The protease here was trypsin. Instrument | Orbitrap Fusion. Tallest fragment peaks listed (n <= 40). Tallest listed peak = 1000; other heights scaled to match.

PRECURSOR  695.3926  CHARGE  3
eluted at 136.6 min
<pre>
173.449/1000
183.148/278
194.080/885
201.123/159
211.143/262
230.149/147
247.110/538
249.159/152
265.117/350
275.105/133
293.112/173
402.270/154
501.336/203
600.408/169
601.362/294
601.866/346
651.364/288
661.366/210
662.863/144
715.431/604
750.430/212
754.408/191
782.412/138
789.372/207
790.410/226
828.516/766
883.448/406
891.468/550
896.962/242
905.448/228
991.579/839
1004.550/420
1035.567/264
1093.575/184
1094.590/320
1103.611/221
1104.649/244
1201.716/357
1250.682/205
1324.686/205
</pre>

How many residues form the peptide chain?
20 amino acid residues.

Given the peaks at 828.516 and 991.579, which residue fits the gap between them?
A difference of 163.063 is observed; it matches tyrosine (Y), residue mass 163.063.

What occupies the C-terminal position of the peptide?
Lysine, symbol K.

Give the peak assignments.
y4+ 402.270
y5+ +V 501.336
y6+ +V 600.408
y7+ +D 715.431
y8+ +L 828.516
y9+ +Y 991.579
y11+ +PL 1201.716
y11++ 601.362
b2+ +TK 230.149
b8+ 754.408
b9+ +E 883.448
b11+ +PL 1093.575
y11++ M+1 601.866

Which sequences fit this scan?
TKEPGALGEPLYLDVVAALK (99%)

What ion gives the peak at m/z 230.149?
Ion: b2+. m/z: 230.149. Corresponds to the first 2 residues (TK), charge 1+.

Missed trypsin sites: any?
Yes; the enzyme missed 1, after K2.